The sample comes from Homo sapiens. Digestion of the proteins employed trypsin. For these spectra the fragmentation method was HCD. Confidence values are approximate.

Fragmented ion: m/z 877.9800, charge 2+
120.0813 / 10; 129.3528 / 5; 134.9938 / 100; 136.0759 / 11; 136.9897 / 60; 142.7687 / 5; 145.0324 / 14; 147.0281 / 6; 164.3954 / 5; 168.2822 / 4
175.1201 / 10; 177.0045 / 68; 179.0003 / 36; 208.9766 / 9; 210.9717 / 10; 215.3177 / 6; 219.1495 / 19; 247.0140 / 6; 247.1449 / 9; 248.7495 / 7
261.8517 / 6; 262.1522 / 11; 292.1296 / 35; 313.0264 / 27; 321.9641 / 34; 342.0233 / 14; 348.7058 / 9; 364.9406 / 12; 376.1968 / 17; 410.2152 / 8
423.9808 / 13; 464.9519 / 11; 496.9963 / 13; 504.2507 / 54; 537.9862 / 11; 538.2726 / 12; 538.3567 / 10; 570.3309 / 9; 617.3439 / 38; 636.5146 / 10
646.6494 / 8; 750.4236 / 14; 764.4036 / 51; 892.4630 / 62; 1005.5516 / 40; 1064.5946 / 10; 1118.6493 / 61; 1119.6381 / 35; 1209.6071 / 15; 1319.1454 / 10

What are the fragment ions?
y1 +R	175.1201
y2 +S	262.1522
y3 +N	376.1968
y4 +Q	504.2507
y5 +L	617.3439
y6 +F	764.4036
y7 +Q	892.4630
y8 +I	1005.5516
y9 +L	1118.6493
b2 +FV	247.1449
b3 +Y	410.2152
b4 +Q	538.2726
b6 +VL	750.4236
a2	219.1495
internal YQ	292.1296
imm(F)	120.0813
imm(Y)	136.0759

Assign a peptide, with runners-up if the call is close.
FVYQVLIQFLQNSR
Certainty: 90%

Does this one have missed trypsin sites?
No site was missed.

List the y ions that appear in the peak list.
y1, y2, y3, y4, y5, y6, y7, y8 and y9.